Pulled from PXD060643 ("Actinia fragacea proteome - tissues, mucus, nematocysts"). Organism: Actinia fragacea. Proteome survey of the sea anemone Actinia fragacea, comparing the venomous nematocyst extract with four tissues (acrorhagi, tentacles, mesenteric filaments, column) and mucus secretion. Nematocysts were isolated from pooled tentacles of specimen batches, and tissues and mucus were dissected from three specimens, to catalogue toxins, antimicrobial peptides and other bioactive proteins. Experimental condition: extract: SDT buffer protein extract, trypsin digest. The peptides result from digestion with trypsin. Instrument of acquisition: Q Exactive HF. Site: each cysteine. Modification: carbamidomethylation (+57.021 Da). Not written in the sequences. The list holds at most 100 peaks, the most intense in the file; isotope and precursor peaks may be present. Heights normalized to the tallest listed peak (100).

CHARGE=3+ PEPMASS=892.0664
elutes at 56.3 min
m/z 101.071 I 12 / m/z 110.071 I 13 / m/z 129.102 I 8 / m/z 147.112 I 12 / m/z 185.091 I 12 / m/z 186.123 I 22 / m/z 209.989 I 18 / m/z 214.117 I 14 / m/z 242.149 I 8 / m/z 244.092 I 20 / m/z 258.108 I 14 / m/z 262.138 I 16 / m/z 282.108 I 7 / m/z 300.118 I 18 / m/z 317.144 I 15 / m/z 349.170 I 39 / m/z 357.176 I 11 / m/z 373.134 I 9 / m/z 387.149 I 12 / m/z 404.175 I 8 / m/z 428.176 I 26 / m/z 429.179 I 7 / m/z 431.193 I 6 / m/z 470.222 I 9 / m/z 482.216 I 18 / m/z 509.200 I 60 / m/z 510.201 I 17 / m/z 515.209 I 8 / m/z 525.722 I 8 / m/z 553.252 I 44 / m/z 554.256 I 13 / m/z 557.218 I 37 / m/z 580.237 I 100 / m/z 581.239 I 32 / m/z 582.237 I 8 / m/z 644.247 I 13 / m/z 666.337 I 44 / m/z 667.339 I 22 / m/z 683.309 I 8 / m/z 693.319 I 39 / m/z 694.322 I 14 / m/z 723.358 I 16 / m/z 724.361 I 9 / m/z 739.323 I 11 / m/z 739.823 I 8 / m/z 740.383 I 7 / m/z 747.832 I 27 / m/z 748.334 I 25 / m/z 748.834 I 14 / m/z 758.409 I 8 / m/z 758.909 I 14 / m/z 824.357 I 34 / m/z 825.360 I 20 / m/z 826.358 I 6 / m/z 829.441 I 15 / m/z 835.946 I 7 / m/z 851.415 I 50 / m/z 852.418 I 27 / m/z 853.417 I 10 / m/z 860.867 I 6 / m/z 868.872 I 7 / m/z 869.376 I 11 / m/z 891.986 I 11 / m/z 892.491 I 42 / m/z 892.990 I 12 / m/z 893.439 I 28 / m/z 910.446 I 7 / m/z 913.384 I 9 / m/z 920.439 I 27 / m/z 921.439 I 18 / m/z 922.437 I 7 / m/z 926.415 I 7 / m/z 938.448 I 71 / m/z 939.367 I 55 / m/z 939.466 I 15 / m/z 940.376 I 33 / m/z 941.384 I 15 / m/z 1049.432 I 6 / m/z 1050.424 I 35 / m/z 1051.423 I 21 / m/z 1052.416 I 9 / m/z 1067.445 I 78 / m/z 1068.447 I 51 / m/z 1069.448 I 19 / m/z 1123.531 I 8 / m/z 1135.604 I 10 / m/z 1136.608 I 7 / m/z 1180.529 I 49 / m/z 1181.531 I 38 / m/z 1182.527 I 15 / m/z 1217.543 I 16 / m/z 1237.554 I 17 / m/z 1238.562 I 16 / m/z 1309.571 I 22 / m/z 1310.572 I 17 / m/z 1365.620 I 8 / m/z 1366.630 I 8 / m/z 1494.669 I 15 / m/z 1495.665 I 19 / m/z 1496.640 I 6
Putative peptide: NVMHALGQSPSDQEIQDMIACSDK 0.99
Elemental formula: C108H176N32O41S3
Theoretical neutral mass: 2673.1833 Da
Source protein: Calmodulin-like isoform X1 (LOC116309065, A0A6P8J5S5)
Location: 72-95
Observed mass: 2673.177 Da
Order not fixed by the main ion series: N1-V2, M3-H4, P10-D12, Q16-D17
Ion assignments:
y5 580.237
y9 1067.445
b9 938.448
y4 509.200
y9 iso1 1068.447
b8 851.415
y10 1180.529
b6 666.337
b5 553.252
y3 349.170
y6 693.319
y10 iso1 1181.531
int PSDQE 557.218
y9-NH3 1050.424
y7 824.357
y5 iso1 581.239
b8 iso1 852.418
b9-H2O 920.439
b14++ 747.832
int PSDQ 428.176
b14++ iso1 748.334
a2 186.123
y11 1309.571
b6 iso1 667.339
y9-NH3 iso1 1051.423
y7 iso1 825.360
int DQ 244.092
y9 iso2 1069.448
b14 iso1 1495.665
int PSD 300.118
b9-H2O iso1 921.439
b4 482.216
y4 iso1 510.201
y11 iso1 1310.572
b12 1237.554
b7 723.358
b12 iso1 1238.562
y2 262.138
b14 1494.669
y10 iso2 1182.527
y6 iso1 694.322
b14++ iso2 748.834
int QE 258.108
b2 214.117
b5 iso1 554.256
imm. H 110.071
y1 147.112
int SP 185.091
int SPSD 387.149
imm. Q 101.071
b14-NH3++ 739.323
y15++ iso1 869.376
int IQD 357.176
b8 iso2 853.417
int DQE 373.134
b7 iso1 724.361
b13 iso1 1366.630
b14-NH3++ iso1 739.823
b13++ 683.309
b13 1365.620
int IQ 242.149
y1-H2O 129.102
int PSDQ iso1 429.179
y15++ 868.872
b9-H2O iso2 922.437
y5-NH3++ 282.108
a9 910.446
y9-H2O 1049.432
y7 iso2 826.358
int DMIA 431.193